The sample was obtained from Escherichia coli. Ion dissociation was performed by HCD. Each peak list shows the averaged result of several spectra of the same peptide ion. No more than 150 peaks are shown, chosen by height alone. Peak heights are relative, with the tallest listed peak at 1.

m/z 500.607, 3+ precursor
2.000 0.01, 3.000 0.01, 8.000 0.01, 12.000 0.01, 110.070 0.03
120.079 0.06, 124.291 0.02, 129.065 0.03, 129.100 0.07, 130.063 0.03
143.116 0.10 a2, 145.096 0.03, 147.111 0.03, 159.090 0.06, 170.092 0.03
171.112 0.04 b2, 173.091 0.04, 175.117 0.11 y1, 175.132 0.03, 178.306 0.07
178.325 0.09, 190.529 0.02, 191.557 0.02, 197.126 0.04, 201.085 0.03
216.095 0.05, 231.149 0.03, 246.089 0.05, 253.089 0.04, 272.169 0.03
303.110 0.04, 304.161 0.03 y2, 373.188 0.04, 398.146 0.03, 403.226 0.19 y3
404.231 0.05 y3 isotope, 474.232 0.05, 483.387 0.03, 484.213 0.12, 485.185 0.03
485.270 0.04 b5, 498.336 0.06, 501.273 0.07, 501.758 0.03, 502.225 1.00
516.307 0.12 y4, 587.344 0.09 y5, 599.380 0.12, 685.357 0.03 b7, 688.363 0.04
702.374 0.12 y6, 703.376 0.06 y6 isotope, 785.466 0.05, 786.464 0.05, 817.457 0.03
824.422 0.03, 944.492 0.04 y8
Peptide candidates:
- AVTNVAELN[Deamidated]ALVER	secure, 99%
Molecular formula: C64H110N18O23; Share of listed intensity explained: 27%; From protein: Bifunctional aldehyde-alcohol dehydrogenase AdhE (adhE, P0A9Q7); Protein's organism: Escherichia coli